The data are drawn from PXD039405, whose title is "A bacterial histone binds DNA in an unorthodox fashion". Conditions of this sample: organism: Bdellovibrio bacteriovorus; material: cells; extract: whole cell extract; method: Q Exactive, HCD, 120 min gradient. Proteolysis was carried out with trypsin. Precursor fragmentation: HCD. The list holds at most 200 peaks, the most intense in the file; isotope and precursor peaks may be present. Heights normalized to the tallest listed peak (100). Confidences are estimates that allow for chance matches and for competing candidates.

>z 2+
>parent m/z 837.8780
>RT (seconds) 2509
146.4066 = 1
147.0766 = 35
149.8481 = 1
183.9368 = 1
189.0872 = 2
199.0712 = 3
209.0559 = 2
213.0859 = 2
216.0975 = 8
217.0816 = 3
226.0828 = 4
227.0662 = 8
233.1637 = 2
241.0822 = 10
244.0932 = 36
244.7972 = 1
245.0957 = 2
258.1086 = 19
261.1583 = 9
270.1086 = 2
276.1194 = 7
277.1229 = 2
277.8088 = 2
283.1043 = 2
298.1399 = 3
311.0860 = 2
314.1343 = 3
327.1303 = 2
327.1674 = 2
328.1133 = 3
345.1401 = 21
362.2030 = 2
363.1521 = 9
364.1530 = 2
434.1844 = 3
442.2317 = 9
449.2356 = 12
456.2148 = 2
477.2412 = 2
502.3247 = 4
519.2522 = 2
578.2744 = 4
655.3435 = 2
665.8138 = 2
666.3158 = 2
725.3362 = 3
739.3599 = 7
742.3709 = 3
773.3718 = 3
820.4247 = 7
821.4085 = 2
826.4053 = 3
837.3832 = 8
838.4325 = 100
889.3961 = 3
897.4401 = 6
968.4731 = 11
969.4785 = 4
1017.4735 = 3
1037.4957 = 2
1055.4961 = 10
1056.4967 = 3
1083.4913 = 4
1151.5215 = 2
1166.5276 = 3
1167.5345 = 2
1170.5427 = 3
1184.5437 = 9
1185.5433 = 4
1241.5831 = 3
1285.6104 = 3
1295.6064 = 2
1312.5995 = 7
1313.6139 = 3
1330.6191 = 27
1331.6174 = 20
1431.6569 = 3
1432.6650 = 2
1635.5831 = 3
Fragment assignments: {"147.0766": "y1 +Q", "276.1194": "y2 +E", "363.1521": "y3 +S", "434.1844": "y4 +A", "889.3961": "y9", "1017.4735": "y10 +K", "1330.6191": "y13 +PSE", "665.8138": "y13++", "1431.6569": "y14 +T", "244.0932": "b2 +NE", "345.1401": "b3 +T", "1083.4913": "b10", "1170.5427": "b11 +S", "1241.5831": "b12 +A", "1312.5995": "b13 +A", "258.1086": "y2-H2O", "226.0828": "b2-H2O", "227.0662": "b2-NH3", "327.1303": "b3-H2O", "328.1133": "b3-NH3", "216.0975": "a2", "1055.4961": "a10", "189.0872": "internal-SE-CO", "199.0712": "internal-SE-H2O", "217.0816": "internal-SE", "298.1399": "internal-PAE", "314.1343": "internal-PSE", "442.2317": "internal-PSEK", "245.0957": "b2 isotope", "277.1229": "y2 isotope", "364.1530": "y3 isotope", "666.3158": "y13++ isotope", "1056.4967": "a10 isotope", "1313.6139": "b13 isotope", "1331.6174": "y13 isotope", "1432.6650": "y14 isotope"}
Possible identities:
1) NETPSEKPAESAASEQ, probability 99%
Precursor mass error: +2.0 ppm | Intensity explained: 52% | Bond coverage: 10 of 15 | Taxon: Bdellovibrio bacteriovorus | Measured neutral mass: 1673.741 Da | Stretches of unproven order: N1-E2, P4-E6, P8-E10